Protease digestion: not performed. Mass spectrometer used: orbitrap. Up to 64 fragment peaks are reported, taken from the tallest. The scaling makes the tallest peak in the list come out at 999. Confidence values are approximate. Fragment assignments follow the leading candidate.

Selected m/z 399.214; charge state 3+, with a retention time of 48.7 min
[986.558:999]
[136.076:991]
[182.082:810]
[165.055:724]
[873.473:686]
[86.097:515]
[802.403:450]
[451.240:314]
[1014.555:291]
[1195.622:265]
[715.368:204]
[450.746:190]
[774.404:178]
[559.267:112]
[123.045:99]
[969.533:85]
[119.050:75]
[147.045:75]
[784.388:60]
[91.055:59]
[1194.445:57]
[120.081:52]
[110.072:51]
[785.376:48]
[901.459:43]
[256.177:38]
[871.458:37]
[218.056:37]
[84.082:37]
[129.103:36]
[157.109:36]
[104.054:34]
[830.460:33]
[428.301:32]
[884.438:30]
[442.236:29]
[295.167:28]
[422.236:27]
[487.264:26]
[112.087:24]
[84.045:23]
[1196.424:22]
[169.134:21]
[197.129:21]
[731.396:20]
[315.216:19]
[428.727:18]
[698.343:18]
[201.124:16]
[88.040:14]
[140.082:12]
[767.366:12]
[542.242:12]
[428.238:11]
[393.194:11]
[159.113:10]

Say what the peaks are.
986.558 = a9, 136.076 = Y immonium, 182.082 = y1, 873.473 = a8, 86.097 = L/I immonium, 802.403 = b7, 451.240 = b8++, 1014.555 = b9, 1195.622 = precursor, 715.368 = b6, 774.404 = a7, 559.267 = b5, 784.388 = b7-H2O, 785.376 = b7-NH3, 901.459 = b8, 256.177 = b2, 104.054 = M immonium, 884.438 = b8-NH3, 442.236 = b8-H2O++, 295.167 = y2, 112.087 = R-NH3 immonium, 698.343 = b6-NH3, 88.040 = D immonium, 542.242 = b5-NH3, 393.194 = b7-NH3++

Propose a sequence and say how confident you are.
RVMGDRSVLY
Posterior probability: 0.99

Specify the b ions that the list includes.
b2, b5, b6, b7, b8 and b9.

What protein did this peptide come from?
ER membrane protein complex subunit 1 (EMC1, Q8N766), residues 724 to 733.